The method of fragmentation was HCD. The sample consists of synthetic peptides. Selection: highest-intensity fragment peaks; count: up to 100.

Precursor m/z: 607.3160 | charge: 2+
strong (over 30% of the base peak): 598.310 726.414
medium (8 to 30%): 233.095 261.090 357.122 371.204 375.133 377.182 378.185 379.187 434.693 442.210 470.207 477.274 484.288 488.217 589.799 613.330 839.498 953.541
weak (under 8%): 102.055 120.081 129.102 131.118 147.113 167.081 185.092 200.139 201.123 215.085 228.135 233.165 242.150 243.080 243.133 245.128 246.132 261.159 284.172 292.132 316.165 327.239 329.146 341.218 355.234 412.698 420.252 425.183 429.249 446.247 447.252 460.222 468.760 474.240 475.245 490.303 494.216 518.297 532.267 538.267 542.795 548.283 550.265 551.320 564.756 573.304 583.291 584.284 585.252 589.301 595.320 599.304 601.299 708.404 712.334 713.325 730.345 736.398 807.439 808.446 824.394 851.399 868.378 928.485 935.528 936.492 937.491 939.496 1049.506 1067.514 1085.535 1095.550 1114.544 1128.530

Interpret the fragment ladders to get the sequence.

A precursor at m/z 607.3160 with charge 2+ means a neutral mass of 1212.617 Da.

y ions, from the C-terminus, starting at water plus a proton (19.018):
y1 147.113: +128.095 = K
y2 284.172: +137.059 = H
y3 371.204: +87.032 = S
y4 484.288: +113.084 = L/I
y5 613.330: +129.042 = E
y6 726.414: +113.084 = L/I
y7 839.498: +113.084 = L/I
y8 953.541: +114.043 = N
End of the y ladder to MH+: 260.08 = possibly E + M (order not shown)

b series (read from the N-terminus; start 1.007, a proton):
b2 261.090: +260.083 = possibly E + M (order not shown)
b3 375.133: +114.043 = N
b4 488.217: +113.084 = L/I
b5 601.299: +113.082 = L/I
b6 730.345: +129.046 = E
b ion 1067.514: +337.169 = an unread stretch
From the final b ion to the full peptide (MH+, water subtracted): 128.10 = K

The steps fix (260.083 Da)NLLELSHK, where a mass stands for residues that they leave open. Mass does not tell L from I, so L stands for either.

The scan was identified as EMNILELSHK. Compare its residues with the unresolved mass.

260.083 = EM (calculated 260.083)
Its calculated mass is 1212.617 Da, and the precursor gives 1212.617.

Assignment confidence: very strong
Interpreted peaks: 147.113 y1; 284.172 y2; 371.204 y3; 484.288 y4; 613.330 y5; 726.414 y6; 839.498 y7; 420.252 y7++; 953.541 y8; 477.274 y8++; 542.795 y9++; 261.090 b2; 375.133 b3; 488.217 b4; 601.299 b5; 730.345 b6; 1067.514 b9; 129.102 y1-H2O; 595.320 y5-H2O; 708.404 y6-H2O; 935.528 y8-H2O; 468.760 y8-NH3++; 243.080 b2-H2O; 357.122 b3-H2O; 470.207 b4-H2O; 583.291 b5-H2O; 712.334 b6-H2O; 1049.506 b9-H2O; 102.055 a1; 233.095 a2; 460.222 a4; 573.304 a5; 598.310 p-H2O++; 200.139 internal NI-CO; 201.123 internal LS; 228.135 internal NI; 243.133 internal LE; 341.218 internal NIL